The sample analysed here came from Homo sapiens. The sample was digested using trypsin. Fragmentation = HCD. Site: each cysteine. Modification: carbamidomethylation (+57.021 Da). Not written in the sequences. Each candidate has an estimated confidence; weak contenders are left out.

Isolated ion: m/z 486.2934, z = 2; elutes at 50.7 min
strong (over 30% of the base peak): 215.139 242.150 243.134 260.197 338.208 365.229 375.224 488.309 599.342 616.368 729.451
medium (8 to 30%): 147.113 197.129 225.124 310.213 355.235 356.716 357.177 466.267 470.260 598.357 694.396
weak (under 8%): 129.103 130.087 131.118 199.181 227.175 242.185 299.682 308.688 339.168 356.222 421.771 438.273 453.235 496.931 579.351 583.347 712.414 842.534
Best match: ELLQLDIK
Conf.: 99%
Other possibilities: none found
Modifications: none | Chemical formula: C44H78N10O14 | Backbone bonds with an ion: 7 of 7 | Source protein: Protocadherin beta-5 (PCDHB5, Q9Y5E4) | Species: Homo sapiens | Precursor neutral mass: 970.572 Da | Order not fixed by the main ion series: none
Annotated peaks: y1-18 129.103, y1-17 130.087, y1 147.113, int LL-28 199.181, a2 215.139, b2-18 225.124, int LL 227.175, int LQ 242.150, y2-18 242.185, b2 243.134, y2 260.197, y5-18(2+) 299.682, y5(2+) 308.688, b3-18 338.208, int LLQ 355.235, b3 356.222, y6-17(2+) 356.716, int QLD 357.177, y6(2+) 365.229, y3 375.224, y7(2+) 421.771, b4-18 466.267, int LQLD 470.260, y4 488.309, b5-18 579.351, y5-18 598.357, y5-17 599.342, y5 616.368, y6 729.451, y7 842.534